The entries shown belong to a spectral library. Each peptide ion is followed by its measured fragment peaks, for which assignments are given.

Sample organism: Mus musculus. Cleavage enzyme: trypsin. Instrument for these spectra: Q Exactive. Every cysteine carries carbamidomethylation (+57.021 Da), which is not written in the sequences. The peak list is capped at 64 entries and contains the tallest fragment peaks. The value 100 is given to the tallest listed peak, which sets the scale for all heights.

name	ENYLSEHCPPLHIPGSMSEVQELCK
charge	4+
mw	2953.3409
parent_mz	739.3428
peak 101.071 I=9 = imm Q
peak 102.055 I=36 = a1
peak 104.053 I=40 = imm M
peak 110.072 I=100 = imm H
peak 129.102 I=18 = y1-H2O
peak 130.086 I=15 = y1-NH3
peak 133.043 I=21 = imm C(cam)
peak 136.076 I=33 = imm Y
peak 147.113 I=21 = y1
peak 155.081 I=11 = int PG
peak 159.091 I=7
peak 181.060 I=7
peak 183.113 I=8
peak 189.087 I=8 = int SE-CO
peak 199.071 I=15 = int SE-H2O
peak 217.082 I=18 = int SE
peak 224.103 I=9 = int PGS-H2O
peak 226.082 I=16 = b2-H2O
peak 228.134 I=10 = int VQ
peak 242.113 I=20 = int PGS
peak 243.080 I=8
peak 244.093 I=19 = b2
peak 251.150 I=7 = int LH
peak 258.108 I=11 = int QE
peak 258.159 I=9
peak 261.090 I=8
peak 274.122 I=7 = int LC
peak 289.132 I=9 = y2-H2O
peak 290.117 I=7 = y2-NH3
peak 307.143 I=59 = y2
peak 330.163 I=7 = y5-H2O^2+
peak 344.126 I=8
peak 357.176 I=7 = int EVQ
peak 361.150 I=9
peak 389.145 I=12 = b3-H2O
peak 407.156 I=9 = b3
peak 420.227 I=26 = y3
peak 445.255 I=8 = int PPLH
peak 459.154 I=7
peak 477.165 I=8
peak 531.260 I=10 = y4-H2O
peak 536.253 I=7
peak 549.270 I=23 = y4
peak 558.339 I=10 = int PPLHI
peak 589.227 I=9 = int PGSMSE
peak 659.317 I=11 = y5-H2O
peak 660.300 I=26 = y5-NH3
peak 677.328 I=30 = y5
peak 725.331 I=7
peak 730.324 I=16 = b12-H2O^2+
peak 776.396 I=23 = y6
peak 786.866 I=8 = b13-H2O^2+
peak 790.429 I=11
peak 795.871 I=9 = b13^2+
peak 903.512 I=9
peak 905.438 I=9 = y7
peak 907.424 I=8 = b16-H2O^2+
peak 992.470 I=14 = y8
peak 1015.391 I=11 = b8-H2O
peak 1033.402 I=10 = b8
peak 1088.560 I=10
peak 1322.581 I=8 = b11-H2O
peak 1340.589 I=9 = b11
peak 1364.619 I=8 = y12
Match confidence: firm

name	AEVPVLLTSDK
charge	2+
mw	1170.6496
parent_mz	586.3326
peak 101.071 I=32
peak 102.055 I=16 = imm E
peak 104.053 I=14
peak 110.071 I=16
peak 120.081 I=44
peak 129.102 I=65 = y1-H2O
peak 130.086 I=43 = y1-NH3
peak 131.081 I=10
peak 132.102 I=13
peak 136.076 I=55
peak 147.113 I=45 = y1
peak 155.081 I=16
peak 157.133 I=10
peak 158.092 I=12
peak 159.076 I=10
peak 169.133 I=57
peak 171.112 I=10
peak 173.092 I=62 = a2
peak 175.119 I=34
peak 181.097 I=10
peak 183.113 I=37
peak 197.128 I=47
peak 199.180 I=24
peak 201.087 I=100 = b2
peak 201.123 I=34
peak 215.139 I=22
peak 219.149 I=12
peak 226.118 I=11
peak 227.175 I=20
peak 229.118 I=23
peak 230.113 I=12
peak 242.149 I=6
peak 288.202 I=23
peak 310.212 I=25 = int PVL
peak 325.186 I=10
peak 343.197 I=23
peak 349.172 I=9 = y3
peak 443.112 I=6
peak 450.219 I=20 = y4
peak 472.246 I=39
peak 488.282 I=14
peak 521.734 I=6
peak 557.340 I=10
peak 559.317 I=11
peak 563.302 I=14 = y5
peak 646.350 I=40
peak 656.297 I=12
peak 676.387 I=31 = y6
peak 769.386 I=19
peak 815.391 I=18
peak 846.430 I=24
peak 872.508 I=34 = y8
peak 884.405 I=10
peak 943.485 I=37
Match confidence: firm

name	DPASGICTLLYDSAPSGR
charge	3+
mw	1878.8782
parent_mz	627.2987
peak 101.071 I=5
peak 104.053 I=11
peak 110.072 I=24
peak 119.049 I=11
peak 120.081 I=35
peak 129.102 I=50
peak 130.086 I=16
peak 133.043 I=21 = imm C(cam)
peak 136.076 I=100 = imm Y
peak 143.118 I=14
peak 147.113 I=20
peak 156.076 I=13
peak 157.133 I=8
peak 169.133 I=11
peak 175.119 I=20 = y1
peak 185.092 I=14 = a2
peak 186.123 I=10
peak 187.143 I=9
peak 197.128 I=11
peak 200.139 I=10
peak 213.086 I=5 = b2
peak 249.159 I=8
peak 259.139 I=5
peak 279.097 I=9 = int YD
peak 356.192 I=11
peak 398.239 I=8
peak 399.197 I=19 = y4-NH3
peak 410.165 I=9 = b5-H2O
peak 416.225 I=46 = y4
peak 428.176 I=11 = b5
peak 487.261 I=18 = y5
peak 513.266 I=10 = a6
peak 541.261 I=15 = b6
peak 566.364 I=9
peak 574.293 I=49 = y6
peak 689.320 I=33 = y7
peak 701.289 I=9 = b7
peak 783.377 I=8
peak 802.336 I=9 = b8
peak 852.382 I=36 = y8
peak 915.419 I=10 = b9
peak 965.462 I=10 = y9
peak 1028.506 I=8 = b10
Match confidence: firm

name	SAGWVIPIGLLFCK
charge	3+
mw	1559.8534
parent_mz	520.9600
peak 120.081 I=42 = imm F
peak 129.102 I=23 = y1-H2O
peak 130.065 I=14
peak 130.086 I=13 = y1-NH3
peak 131.082 I=75 = a2
peak 132.081 I=17
peak 133.043 I=17 = imm C(cam)
peak 143.118 I=17 = int IG-CO
peak 147.113 I=16 = y1
peak 149.045 I=12
peak 159.076 I=33 = b2
peak 159.091 I=93 = imm W
peak 165.102 I=28
peak 167.055 I=36
peak 171.112 I=17 = int IG
peak 183.149 I=86 = int IP-CO
peak 187.087 I=13
peak 211.144 I=21 = int IP
peak 216.098 I=10 = b3
peak 216.113 I=41 = int GW-CO
peak 233.165 I=9
peak 237.128 I=9
peak 239.175 I=8
peak 244.108 I=82 = int GW
peak 258.160 I=12
peak 267.998 I=10
peak 268.165 I=38 = int PIG
peak 284.197 I=40 = int IGL
peak 289.132 I=15 = y2-H2O
peak 290.117 I=13 = y2-NH3
peak 291.976 I=33
peak 299.061 I=55
peak 301.058 I=44
peak 307.143 I=100 = y2
peak 308.106 I=18 = int FC
peak 309.987 I=15
peak 315.145 I=14 = int AGW
peak 343.176 I=20 = int GWV
peak 344.975 I=7
peak 345.977 I=12
peak 346.973 I=18
peak 353.254 I=19
peak 356.171 I=8
peak 360.028 I=9
peak 361.025 I=8
peak 367.139 I=8
peak 374.182 I=41 = a4
peak 381.250 I=24 = int IPIG
peak 384.166 I=16 = b4-H2O
peak 385.963 I=33
peak 402.177 I=39 = b4
peak 403.973 I=18
peak 421.190 I=11 = int LFC
peak 431.264 I=9 = int GLLF
peak 454.211 I=62 = y3
peak 473.250 I=20 = a5
peak 483.235 I=20 = b5-H2O
peak 494.332 I=8 = int PIGLL
peak 501.245 I=41 = b5
peak 567.295 I=31 = y4
peak 680.378 I=11 = y5
peak 737.400 I=51 = y6
peak 850.483 I=13 = y7
peak 947.540 I=22 = y8
Match confidence: firm

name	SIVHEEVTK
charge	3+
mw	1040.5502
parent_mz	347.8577
peak 101.108 I=1 = imm K
peak 102.055 I=4 = imm E
peak 105.066 I=3
peak 110.072 I=57 = imm H
peak 128.107 I=17
peak 129.102 I=29 = y1-H2O
peak 130.086 I=23 = y1-NH3
peak 137.046 I=3
peak 147.113 I=22 = y1
peak 155.118 I=4
peak 164.118 I=5
peak 166.061 I=16
peak 173.128 I=100 = a2
peak 185.165 I=5
peak 201.123 I=7 = b2
peak 209.140 I=8 = int VH-CO
peak 220.108 I=13
peak 230.150 I=8 = y2-H2O
peak 231.097 I=2 = int EE-CO
peak 237.134 I=23 = int VH
peak 239.114 I=7 = int HE-CO
peak 241.082 I=2 = int EE-H2O
peak 248.160 I=18 = y2
peak 249.098 I=3 = int HE-H2O
peak 252.975 I=4
peak 259.092 I=8 = int EE
peak 267.108 I=14 = int HE
peak 287.058 I=2
peak 311.945 I=2
peak 340.150 I=2 = int EEV-H2O
peak 358.160 I=2 = int EEV
peak 366.177 I=8 = int VHE
peak 371.690 I=27 = y6^2+
peak 378.141 I=10 = int HEE-H2O
peak 396.151 I=10 = int HEE
peak 424.146 I=2
peak 467.225 I=5
peak 476.271 I=3 = y4
peak 495.219 I=12 = int VHEE
peak 566.294 I=2 = b5
peak 578.256 I=4
peak 587.304 I=4 = y5-H2O
peak 594.289 I=2
peak 596.265 I=3
peak 605.313 I=12 = y5
peak 742.373 I=4 = y6
Match confidence: firm